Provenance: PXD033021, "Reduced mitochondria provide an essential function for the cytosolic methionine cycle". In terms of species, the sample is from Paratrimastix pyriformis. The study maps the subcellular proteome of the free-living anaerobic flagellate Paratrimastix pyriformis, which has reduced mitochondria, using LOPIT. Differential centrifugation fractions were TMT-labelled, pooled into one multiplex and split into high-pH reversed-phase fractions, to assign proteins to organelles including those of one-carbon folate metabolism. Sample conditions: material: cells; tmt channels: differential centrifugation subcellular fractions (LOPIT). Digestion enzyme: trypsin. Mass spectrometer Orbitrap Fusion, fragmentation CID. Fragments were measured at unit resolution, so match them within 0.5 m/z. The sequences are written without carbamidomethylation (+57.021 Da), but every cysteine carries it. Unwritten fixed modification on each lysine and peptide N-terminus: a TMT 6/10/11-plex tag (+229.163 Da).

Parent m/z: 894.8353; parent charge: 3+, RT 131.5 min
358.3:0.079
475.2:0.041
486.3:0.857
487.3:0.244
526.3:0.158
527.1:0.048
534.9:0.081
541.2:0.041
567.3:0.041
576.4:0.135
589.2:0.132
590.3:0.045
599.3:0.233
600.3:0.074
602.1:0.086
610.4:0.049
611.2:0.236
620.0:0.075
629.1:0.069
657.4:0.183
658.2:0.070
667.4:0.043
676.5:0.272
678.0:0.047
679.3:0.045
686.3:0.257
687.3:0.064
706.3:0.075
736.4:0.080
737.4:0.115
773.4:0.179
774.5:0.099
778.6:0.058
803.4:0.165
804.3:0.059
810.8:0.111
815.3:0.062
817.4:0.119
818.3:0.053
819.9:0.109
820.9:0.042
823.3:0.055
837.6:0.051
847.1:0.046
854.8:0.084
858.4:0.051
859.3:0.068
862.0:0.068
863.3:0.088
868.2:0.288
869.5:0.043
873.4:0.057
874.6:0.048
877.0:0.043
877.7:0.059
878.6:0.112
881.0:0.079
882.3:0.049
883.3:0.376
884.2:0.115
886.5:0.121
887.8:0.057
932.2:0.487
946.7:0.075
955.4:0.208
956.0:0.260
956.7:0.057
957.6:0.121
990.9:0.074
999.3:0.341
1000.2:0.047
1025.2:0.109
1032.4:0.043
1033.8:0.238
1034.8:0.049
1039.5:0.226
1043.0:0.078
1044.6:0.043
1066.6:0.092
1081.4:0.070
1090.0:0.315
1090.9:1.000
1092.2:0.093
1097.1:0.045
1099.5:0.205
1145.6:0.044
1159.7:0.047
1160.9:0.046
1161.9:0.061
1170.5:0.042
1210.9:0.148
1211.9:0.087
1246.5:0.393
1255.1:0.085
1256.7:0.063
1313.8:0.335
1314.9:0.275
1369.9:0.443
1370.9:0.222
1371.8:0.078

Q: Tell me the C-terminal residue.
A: Arginine (R).

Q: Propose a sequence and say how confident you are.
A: QPAPISSGTTSLPATSALSSLPTLR (0.99)

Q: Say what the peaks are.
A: 358.3 (b1); 486.3 (y4); 487.3 (y4 isotope); 526.3 (b3); 527.1 (b3 isotope); 534.9 (b9^2+); 599.3 (y5); 600.3 (y5 isotope); 657.4 (y13^2+); 676.5 (b12-H2O^2+); 686.3 (y6); 687.3 (y6 isotope); 736.4 (b5); 773.4 (y7); 774.5 (y7 isotope); 819.9 (b15^2+); 823.3 (b6); 858.4 (y17^2+); 863.3 (b16^2+); 869.5 (y8-NH3); 886.5 (y8); 956.0 (b18^2+); 957.6 (y9); 999.3 (b19^2+); 1033.8 (b20-H2O^2+); 1044.6 (y10); 1090.0 (b21-H2O^2+); 1099.5 (b21^2+); 1145.6 (y11); 1255.1 (b24^2+); 1256.7 (b11); 1313.8 (y13); 1314.9 (y13 isotope); 1369.9 (b12); 1370.9 (b12 isotope)

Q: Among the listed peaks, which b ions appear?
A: b1, b3, b5, b6, b9, b11, b12, b15, b16, b18, b19, b21 and b24.

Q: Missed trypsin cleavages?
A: No missed sites.